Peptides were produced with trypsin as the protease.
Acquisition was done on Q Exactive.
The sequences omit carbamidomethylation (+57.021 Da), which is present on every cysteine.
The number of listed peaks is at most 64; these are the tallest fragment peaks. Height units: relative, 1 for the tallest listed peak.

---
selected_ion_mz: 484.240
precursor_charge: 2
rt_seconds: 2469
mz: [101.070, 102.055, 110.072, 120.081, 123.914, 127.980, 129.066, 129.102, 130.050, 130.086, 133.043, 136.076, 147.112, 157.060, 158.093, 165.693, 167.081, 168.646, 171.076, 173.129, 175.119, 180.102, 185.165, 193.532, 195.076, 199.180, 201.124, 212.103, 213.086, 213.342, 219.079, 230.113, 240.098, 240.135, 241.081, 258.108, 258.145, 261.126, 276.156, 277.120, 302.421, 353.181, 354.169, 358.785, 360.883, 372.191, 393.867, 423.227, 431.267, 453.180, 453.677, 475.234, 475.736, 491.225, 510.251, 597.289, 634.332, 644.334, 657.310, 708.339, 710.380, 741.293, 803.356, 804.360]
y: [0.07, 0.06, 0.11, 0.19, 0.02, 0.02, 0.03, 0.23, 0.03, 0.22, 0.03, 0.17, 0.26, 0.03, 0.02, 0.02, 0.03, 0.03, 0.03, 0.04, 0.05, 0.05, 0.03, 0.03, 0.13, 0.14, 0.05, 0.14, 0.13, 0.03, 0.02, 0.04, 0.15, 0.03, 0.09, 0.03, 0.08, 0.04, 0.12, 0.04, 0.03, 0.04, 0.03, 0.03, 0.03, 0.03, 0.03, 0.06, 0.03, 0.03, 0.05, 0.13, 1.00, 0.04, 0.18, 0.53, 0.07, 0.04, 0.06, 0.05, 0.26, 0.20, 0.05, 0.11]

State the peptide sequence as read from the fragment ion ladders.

In neutral form, the 2+ precursor at m/z 484.240 has a mass of 966.465 Da.

Reading from the C-terminal end, the y series starts at water plus a proton (19.018):
y1 147.112: +128.094 = K
y2 276.156: +129.044 = E
y3 423.227: +147.071 = F
y4 510.251: +87.024 = S
y5 597.289: +87.038 = S
y6 710.380: +113.091 = L/I
From the final y ion to the full peptide (MH+): 257.09 = a mass that would fit C(+57.02) + P, or E + Q

What the steps support is (257.09 Da)LSSFEK; they leave the rest open. Leu and Ile weigh the same, so both are written L.

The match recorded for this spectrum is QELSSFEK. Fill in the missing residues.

The gap of 257.09 is QE, calculated 257.101.
The peptide's calculated mass is 966.466 Da.

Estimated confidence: confident
What each peak is:
m/z 475.736: parent-NH3 2+
m/z 597.289: y5
m/z 710.380: y6
m/z 147.112: y1
m/z 129.102: y1-H2O
m/z 130.086: y1-NH3
m/z 120.081: Imm-F
m/z 510.251: y4
m/z 240.098: b2-H2O
m/z 475.234: parent-H2O 2+
m/z 276.156: y2
m/z 241.081: b2-NH3
m/z 258.145: y2-H2O
m/z 101.070: a1
m/z 102.055: Imm-E
m/z 423.227: y3
m/z 803.356: b7-H2O
m/z 201.124: int(LS)
m/z 173.129: int(LS-CO)
m/z 353.181: b3-H2O
m/z 277.120: int(FE)
m/z 230.113: a2
m/z 354.169: b3-NH3
m/z 258.108: b2